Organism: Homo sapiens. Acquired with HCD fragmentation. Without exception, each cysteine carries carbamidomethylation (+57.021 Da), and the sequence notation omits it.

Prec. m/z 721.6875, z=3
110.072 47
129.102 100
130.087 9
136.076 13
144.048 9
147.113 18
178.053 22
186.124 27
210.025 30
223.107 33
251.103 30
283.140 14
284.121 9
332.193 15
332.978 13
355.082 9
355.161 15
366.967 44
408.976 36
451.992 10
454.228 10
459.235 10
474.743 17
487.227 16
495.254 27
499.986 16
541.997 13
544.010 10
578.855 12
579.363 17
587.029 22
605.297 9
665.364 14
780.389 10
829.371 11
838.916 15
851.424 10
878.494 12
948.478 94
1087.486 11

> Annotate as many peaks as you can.
y1-H2O: 129.102
y9: 948.478
Imm-H: 110.072
a2: 223.107
b2: 251.103
int(GK): 186.124
y4: 495.254
y1: 147.113
y9^2: 474.743
b4: 487.227
int(PADA): 355.161
y3: 332.193
y17^2: 838.916
y6: 665.364
Imm-Y: 136.076
b11: 1087.486
y7: 780.389
int(PADAV): 454.228
a4: 459.235
y8: 851.424
y18^3: 605.297
y1-NH3: 130.087

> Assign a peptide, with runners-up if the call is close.
SYVHGGLDSNGKPADAVYGQK
Estimated confidence: very high